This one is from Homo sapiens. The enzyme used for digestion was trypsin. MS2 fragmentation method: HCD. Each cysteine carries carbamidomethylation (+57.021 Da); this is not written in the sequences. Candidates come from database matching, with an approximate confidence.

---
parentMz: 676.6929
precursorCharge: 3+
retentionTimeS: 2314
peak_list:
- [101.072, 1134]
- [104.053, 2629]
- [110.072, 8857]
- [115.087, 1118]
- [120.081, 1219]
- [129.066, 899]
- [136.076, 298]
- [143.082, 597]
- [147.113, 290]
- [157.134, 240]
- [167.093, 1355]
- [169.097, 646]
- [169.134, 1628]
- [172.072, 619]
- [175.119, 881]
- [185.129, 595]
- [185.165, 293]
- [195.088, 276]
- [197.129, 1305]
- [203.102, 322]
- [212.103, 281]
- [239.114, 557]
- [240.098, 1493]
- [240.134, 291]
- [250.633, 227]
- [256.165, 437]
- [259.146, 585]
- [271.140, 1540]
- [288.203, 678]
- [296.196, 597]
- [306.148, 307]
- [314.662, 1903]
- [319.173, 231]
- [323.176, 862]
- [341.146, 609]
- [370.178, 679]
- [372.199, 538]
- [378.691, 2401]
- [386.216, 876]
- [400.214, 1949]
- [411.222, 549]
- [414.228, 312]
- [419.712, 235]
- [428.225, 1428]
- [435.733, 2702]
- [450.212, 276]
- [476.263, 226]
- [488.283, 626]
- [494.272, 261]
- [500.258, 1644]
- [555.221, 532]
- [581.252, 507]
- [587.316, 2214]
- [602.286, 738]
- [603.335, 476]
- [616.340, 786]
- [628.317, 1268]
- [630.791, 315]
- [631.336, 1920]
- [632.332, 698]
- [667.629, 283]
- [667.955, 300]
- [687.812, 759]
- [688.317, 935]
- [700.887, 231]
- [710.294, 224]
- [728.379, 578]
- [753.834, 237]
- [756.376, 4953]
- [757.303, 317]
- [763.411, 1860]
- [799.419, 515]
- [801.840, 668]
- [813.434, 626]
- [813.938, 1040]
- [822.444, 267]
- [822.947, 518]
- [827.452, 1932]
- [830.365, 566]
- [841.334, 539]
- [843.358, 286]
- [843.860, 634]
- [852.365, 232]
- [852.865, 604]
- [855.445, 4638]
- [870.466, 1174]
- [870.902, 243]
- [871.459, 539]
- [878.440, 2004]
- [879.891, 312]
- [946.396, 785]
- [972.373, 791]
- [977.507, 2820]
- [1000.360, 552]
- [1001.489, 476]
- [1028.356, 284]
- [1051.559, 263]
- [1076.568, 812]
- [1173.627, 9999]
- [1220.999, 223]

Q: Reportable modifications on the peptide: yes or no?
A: The answer is no.

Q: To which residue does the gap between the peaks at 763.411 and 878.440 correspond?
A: The gap comes to 115.029. The residue that fits is aspartate (D), residue mass 115.027.

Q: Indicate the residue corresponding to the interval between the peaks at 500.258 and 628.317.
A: Here the gap is 128.059, a match for glutamine (Q) with its residue mass of 128.059.

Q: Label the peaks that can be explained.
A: imm Q 101.072, imm F 120.081, internal VP-28 169.134, y1 175.119, internal VP 197.129, b4^2 250.633, y2 288.203, internal VPV 296.196, b5-17^2 306.148, b5^2 314.662, b6-17^2 370.178, b3 372.199, b6^2 378.691, internal PVVD 411.222, b7-17^2 419.712, b7^2 428.225, y4 488.283, b4 500.258, y10^2 587.316, y5 616.340, b5 628.317, y12^2 700.887, a6 728.379, b6 756.376, y6 763.411, a7 827.452, b7 855.445, y7 878.440, y8 977.507, b9 1051.559, y9 1076.568, y10 1173.627

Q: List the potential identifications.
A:
* RSQQQQVPVVDFQAELR (confidence 99%)